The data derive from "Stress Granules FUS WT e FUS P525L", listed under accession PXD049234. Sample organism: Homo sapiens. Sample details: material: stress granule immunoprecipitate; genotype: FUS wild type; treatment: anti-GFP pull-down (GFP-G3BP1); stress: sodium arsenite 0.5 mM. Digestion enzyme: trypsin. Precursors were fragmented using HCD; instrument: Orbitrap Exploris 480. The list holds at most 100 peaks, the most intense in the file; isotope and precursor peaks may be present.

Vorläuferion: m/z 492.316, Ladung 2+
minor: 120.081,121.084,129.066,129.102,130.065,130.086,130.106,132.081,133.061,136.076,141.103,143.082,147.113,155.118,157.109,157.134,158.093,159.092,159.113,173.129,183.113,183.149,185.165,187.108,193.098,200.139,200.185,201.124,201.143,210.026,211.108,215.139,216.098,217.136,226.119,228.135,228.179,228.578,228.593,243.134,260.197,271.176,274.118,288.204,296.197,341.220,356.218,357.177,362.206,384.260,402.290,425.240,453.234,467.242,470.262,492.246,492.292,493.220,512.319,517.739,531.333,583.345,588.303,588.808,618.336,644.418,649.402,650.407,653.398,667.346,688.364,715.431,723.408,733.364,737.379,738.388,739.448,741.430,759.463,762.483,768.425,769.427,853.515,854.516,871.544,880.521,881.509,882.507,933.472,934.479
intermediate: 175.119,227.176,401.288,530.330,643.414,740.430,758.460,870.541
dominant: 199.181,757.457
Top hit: LLNLELLR, probability 99%
Elemental formula: C45H82N12O12
Calculated monoisotopic mass: 982.6175 Da
Explained intensity: 79%
Source protein: Migration and invasion-inhibitory protein (MIIP, Q5JXC2)
Organism: Homo sapiens
Fragment ions:
mz,ion
175.119,y1 +R
288.204,y2 +L
401.288,y3 +L
530.330,y4 +E
643.414,y5 +L
757.457,y6 +N
870.541,y7 +L
227.176,b2 +LL
341.220,b3 +N
583.345,b5 +LE
157.109,y1-H2O
158.093,y1-NH3
271.176,y2-NH3
384.260,y3-NH3
512.319,y4-H2O
739.448,y6-H2O
740.430,y6-NH3
853.515,y7-NH3
199.181,a2
200.139,internal-LN-CO
215.139,internal-LE-CO
228.135,internal-LN
243.134,internal-LE
356.218,internal-LEL
357.177,internal-NLE
470.262,internal-LNLE
200.185,a2 M+1
201.143,internal-LN-CO M+1
228.179,b2 M+1
402.290,y3 M+1
531.333,y4 M+1
644.418,y5 M+1
741.430,y6-NH3 M+1
758.460,y6 M+1
759.463,y6 M+2
854.516,y7-NH3 M+1
871.544,y7 M+1